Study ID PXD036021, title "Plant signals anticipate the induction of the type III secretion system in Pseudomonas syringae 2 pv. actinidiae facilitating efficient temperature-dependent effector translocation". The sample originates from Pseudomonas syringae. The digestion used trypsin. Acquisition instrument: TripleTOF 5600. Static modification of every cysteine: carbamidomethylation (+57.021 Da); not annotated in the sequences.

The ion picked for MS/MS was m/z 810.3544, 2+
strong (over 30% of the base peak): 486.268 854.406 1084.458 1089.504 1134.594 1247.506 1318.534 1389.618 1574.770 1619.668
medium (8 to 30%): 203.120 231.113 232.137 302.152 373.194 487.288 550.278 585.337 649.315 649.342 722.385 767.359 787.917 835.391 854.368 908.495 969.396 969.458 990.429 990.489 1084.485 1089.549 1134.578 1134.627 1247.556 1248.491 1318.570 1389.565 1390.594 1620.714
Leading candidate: MVAAYDDSGSYLDGR (confidence 0.99)
Modifications: none | Formula: C68H102N18O26S | Calculated monoisotopic mass: 1618.6933 Da | Explained intensity: 30% | Bonds covered: 7 of 14
Fragment assignments: {"y2": 232.137, "y7": 767.359, "y8": 854.406, "y10": 1084.458, "y11": 1247.506, "y12": 1318.570, "y13": 1389.618, "b2": 231.113, "b3": 302.152, "b4": 373.194, "a2": 203.120}